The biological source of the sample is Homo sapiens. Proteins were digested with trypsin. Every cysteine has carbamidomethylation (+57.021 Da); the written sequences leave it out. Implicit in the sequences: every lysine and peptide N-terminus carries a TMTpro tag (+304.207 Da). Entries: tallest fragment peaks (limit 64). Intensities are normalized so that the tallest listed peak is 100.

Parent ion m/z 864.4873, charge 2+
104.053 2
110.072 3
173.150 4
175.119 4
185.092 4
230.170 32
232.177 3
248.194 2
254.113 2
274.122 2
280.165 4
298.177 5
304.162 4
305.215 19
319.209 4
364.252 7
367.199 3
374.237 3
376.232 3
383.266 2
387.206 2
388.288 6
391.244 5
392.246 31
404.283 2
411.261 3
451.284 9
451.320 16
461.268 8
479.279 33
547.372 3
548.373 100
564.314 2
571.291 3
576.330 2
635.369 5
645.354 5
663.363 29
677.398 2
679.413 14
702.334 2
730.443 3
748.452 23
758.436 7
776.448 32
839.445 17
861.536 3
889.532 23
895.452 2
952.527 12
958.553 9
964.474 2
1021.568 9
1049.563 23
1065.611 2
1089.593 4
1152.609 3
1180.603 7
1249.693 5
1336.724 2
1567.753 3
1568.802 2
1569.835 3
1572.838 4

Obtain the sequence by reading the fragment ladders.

The precursor has m/z 864.4873 and charge 2+, which gives a neutral mass of 1726.960 Da.

With water plus a proton (19.018) as the starting point, the y ladder from the C-terminus reads:
y1 451.320: +432.302 = K(+304.21)
y2 548.373: +97.053 = P
y3 679.413: +131.040 = M
y4 839.445: +160.032 = C(+57.02)
y5 952.527: +113.082 = L/I
y6 1065.611: +113.084 = L/I
y8 1249.693: +184.082 = maybe P + S; order not shown
y9 1336.724: +87.031 = S
From the final y ion to the full peptide (MH+): 391.24 = S with the terminal +304.21

The b ions, taken from the N-terminus, build up from a proton (1.007):
b1 392.246: +391.239 = S with the terminal +304.21
b2 479.279: +87.033 = S
b3 576.330: +97.051 = P
b4 663.363: +87.033 = S
b5 776.448: +113.085 = L/I
b6 889.532: +113.084 = L/I
b7 1049.563: +160.031 = C(+57.02)
b8 1180.603: +131.040 = M
Step from the final b ion to the whole peptide (MH+ - H2O): 529.35 = maybe K(+304.21) + P; order not shown

Peptide: SSPSIICMPK | calculated mass: 1726.961 Da. Note that the steps do not separate L from I.

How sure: very high
Interpreted peaks: {"451.320": "y(1)+", "548.373": "y(2)+", "679.413": "y(3)+", "839.445": "y(4)+", "952.527": "y(5)+", "1065.611": "y(6)+", "1249.693": "y(8)+", "1336.724": "y(9)+", "392.246": "b(1)+", "479.279": "b(2)+", "576.330": "b(3)+", "663.363": "b(4)+", "776.448": "b(5)+", "889.532": "b(6)+", "1049.563": "b(7)+", "1180.603": "b(8)+", "461.268": "b(2)-H2O+", "645.354": "b(4)-H2O+", "758.436": "b(5)-H2O+", "364.252": "a(1)+", "451.284": "a(2)+", "635.369": "a(4)+", "748.452": "a(5)+", "861.536": "a(6)+", "1021.568": "a(7)+", "1152.609": "a(8)+", "185.092": "int SP", "274.122": "int IC", "280.165": "int PSI-H2O", "298.177": "int PSI", "387.206": "int IIC", "411.261": "int PSII", "571.291": "int PSIIC", "702.334": "int PSIICM", "104.053": "immonium M", "305.215": "whole tag"}